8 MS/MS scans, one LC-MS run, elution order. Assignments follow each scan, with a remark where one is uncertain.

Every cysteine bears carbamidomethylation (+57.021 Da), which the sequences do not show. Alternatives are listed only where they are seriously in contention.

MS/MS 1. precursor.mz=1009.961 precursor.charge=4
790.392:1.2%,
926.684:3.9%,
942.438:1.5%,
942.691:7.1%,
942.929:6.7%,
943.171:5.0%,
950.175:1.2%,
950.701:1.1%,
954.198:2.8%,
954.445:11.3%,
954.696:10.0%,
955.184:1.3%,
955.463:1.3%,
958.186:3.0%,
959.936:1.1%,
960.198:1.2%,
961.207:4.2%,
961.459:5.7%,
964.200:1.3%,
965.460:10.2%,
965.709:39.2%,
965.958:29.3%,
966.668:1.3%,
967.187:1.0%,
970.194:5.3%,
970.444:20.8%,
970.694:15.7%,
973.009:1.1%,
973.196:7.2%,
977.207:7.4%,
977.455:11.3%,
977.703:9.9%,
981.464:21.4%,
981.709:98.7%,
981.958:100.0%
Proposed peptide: not identified

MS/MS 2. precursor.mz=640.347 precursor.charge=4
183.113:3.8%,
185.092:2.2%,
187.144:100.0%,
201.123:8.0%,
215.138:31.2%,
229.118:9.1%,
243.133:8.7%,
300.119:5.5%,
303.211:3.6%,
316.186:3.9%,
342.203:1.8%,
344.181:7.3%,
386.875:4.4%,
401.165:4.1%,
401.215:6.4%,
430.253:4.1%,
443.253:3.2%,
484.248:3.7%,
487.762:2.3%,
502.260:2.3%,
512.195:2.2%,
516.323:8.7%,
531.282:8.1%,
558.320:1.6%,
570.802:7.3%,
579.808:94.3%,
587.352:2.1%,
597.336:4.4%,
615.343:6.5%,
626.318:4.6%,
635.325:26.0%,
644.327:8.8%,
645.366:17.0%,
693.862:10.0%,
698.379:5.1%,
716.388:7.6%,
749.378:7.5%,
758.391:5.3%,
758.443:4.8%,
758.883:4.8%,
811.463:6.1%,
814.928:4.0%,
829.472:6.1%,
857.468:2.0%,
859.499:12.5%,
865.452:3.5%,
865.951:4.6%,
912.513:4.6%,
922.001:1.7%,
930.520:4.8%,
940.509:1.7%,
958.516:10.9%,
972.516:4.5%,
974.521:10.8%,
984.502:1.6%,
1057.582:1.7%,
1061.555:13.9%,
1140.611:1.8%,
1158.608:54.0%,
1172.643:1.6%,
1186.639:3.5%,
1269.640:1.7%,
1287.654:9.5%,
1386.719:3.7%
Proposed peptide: not identified

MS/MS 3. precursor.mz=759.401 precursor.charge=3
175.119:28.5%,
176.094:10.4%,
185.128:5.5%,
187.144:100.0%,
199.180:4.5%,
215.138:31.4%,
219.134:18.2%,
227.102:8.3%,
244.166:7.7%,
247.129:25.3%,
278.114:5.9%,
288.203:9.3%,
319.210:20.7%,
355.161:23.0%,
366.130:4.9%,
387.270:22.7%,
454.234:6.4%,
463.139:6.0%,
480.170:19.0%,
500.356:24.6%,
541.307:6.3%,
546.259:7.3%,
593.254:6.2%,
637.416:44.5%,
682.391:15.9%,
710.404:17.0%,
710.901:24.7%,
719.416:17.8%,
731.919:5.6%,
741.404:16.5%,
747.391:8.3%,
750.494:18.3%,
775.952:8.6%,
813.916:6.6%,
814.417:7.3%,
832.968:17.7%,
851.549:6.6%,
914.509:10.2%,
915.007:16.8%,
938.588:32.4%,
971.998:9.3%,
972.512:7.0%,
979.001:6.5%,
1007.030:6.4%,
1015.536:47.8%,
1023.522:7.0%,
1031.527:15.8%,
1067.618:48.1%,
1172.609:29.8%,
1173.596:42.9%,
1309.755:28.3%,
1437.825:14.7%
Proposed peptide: no reliable match

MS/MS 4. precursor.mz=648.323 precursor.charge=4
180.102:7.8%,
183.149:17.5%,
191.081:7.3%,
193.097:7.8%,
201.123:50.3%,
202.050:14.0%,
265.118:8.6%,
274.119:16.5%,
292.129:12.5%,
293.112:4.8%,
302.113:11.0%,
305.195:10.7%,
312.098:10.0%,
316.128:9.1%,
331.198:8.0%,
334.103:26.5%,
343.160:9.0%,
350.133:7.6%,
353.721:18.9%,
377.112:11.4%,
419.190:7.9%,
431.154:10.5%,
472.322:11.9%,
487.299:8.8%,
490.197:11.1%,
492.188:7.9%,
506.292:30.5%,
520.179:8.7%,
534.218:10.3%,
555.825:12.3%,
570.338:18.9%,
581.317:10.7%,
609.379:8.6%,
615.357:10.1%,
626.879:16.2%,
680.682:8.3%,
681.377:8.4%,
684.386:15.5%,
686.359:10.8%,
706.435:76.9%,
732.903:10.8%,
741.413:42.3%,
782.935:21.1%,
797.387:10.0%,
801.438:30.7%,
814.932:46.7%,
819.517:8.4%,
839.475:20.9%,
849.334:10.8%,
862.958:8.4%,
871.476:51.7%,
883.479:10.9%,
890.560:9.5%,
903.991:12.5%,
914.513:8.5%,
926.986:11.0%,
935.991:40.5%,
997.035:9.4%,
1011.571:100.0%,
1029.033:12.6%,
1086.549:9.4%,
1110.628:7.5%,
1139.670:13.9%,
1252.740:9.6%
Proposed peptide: unidentified

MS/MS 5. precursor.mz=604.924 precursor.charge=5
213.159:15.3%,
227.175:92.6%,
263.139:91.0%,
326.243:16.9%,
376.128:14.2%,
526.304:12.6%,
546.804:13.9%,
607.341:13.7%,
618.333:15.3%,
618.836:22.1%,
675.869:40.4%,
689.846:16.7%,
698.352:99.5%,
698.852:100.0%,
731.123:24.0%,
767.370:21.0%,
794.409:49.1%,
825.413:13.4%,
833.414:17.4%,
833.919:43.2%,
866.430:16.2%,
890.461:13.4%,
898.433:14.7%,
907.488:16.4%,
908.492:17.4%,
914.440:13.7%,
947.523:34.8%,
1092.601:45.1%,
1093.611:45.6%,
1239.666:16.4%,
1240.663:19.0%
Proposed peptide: unidentified

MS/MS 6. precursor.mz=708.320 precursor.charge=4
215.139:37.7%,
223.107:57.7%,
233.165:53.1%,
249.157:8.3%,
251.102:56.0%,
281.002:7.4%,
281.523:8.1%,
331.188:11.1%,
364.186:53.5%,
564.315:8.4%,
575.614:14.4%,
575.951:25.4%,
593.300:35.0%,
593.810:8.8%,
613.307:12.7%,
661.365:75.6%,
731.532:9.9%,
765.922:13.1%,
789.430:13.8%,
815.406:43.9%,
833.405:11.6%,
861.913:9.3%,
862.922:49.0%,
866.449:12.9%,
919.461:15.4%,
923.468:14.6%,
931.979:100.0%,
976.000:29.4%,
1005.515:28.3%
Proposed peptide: not identified

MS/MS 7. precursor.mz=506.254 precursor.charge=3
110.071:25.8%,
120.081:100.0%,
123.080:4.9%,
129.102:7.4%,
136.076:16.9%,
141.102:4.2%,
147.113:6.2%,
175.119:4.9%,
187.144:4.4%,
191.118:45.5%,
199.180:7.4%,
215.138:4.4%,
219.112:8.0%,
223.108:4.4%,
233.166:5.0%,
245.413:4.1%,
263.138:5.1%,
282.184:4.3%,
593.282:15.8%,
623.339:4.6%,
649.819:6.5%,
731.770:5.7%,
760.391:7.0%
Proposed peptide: AFLDFYHSFLEK - 0.85; something unlisted - 0.15
Fragment matches: 147.113 y_1; 623.339 y_5; 760.391 y_6; 593.282 y_9++; 649.819 y_10++; 219.112 b_2; 129.102 y_1-H2O; 191.118 a_2; 110.071 immonium H; 120.081 immonium F; 136.076 immonium Y

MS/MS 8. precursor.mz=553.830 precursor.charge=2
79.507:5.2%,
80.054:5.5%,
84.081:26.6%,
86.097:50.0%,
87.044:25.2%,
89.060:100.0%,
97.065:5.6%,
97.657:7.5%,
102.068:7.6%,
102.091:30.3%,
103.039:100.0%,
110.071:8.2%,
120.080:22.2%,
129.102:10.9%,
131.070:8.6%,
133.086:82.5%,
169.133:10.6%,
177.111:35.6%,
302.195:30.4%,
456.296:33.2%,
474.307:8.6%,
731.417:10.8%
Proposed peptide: no peptide assigned

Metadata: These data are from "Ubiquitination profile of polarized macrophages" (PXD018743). The sample was prepared from Mus musculus. Recorded for this sample: material: macrophages; treatment: vehicle (PBS); extract: K-ε-GG ubiquitin remnant peptide enrichment. Proteins were digested with trypsin. Instrument used: Q Exactive. Fragmentation used: HCD.